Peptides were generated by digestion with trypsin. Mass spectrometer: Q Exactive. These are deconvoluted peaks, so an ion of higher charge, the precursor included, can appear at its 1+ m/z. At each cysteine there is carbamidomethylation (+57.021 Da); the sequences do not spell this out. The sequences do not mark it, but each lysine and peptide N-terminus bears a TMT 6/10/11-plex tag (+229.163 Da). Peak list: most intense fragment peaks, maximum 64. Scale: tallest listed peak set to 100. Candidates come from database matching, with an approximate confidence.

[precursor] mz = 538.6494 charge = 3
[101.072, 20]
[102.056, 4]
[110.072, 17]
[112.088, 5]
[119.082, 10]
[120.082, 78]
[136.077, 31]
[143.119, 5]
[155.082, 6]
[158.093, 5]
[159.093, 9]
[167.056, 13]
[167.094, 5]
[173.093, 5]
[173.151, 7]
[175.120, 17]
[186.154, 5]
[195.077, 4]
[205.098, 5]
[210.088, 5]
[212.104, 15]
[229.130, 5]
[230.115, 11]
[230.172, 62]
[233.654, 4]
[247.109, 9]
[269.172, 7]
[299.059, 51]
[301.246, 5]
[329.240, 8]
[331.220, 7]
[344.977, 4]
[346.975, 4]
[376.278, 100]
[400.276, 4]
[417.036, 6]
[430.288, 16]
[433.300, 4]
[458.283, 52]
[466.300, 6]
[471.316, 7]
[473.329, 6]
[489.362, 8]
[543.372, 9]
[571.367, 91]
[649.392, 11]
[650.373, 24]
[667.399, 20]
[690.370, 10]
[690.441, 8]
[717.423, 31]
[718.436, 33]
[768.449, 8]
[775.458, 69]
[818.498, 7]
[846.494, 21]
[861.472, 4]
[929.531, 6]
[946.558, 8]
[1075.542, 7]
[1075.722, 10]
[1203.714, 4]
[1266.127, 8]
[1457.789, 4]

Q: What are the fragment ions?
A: 376.28 (y1) | 571.37 (b3) | 120.08 (imm. F) | 775.46 (b5) | 230.17 (intact tag) | 458.28 (b2) | 718.44 (b4) | 136.08 (imm. Y) | 650.37 (y3-17) | 846.49 (b6) | 101.07 (imm. Q) | 667.40 (y3) | 430.29 (a2) | 212.10 (internal TQ-18) | 649.39 (y3-18) | 230.12 (internal TQ) | 543.37 (a3) | 768.45 (y4) | 690.44 (a4) | 331.22 (a1) | 818.50 (a6) | 929.53 (b7-18) | 155.08 (internal AT-18) | 173.09 (internal AT) | 205.10 (internal FG) | 102.06 (imm. E)

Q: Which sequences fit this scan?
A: EVLFGATQYK
Chance of being right: 0.98

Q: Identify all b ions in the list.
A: b2, b3, b4, b5 and b6.

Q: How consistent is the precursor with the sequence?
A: The mass error is +2.1 ppm, as the calculated m/z is 538.6483.